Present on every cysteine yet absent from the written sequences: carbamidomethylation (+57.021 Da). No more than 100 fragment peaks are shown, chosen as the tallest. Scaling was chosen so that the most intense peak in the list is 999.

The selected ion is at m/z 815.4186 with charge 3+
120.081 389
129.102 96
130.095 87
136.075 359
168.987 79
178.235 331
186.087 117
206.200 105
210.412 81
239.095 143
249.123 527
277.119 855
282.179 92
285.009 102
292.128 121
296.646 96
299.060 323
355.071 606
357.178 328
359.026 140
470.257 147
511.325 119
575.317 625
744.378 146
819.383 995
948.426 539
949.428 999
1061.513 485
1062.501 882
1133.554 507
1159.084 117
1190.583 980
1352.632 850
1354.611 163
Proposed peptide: VEQLVCAPLTSISDQDLPAIM(ox)K
ID confidence: 60%
Measured neutral mass: 2443.234 Da
Labelled peaks: {"y1-H2O": 129.10, "y2-NH3": 277.12, "b3": 357.18, "b4": 470.26, "y5-CH4SO": 511.33, "y5": 575.32, "y10": 1133.55}

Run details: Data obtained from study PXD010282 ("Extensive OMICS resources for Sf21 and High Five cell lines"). Species listed for the study: Spodoptera frugiperda and Trichoplusia ni. Conditions of this sample: strain: High Five; material: cells; extract: tryptic peptides, high pH reversed-phase prefractionated; method: MaxQuant Andromeda peak list, HCD FTMS. Digest: trypsin. The software merged each recognised isotope cluster into one peak at charge 1.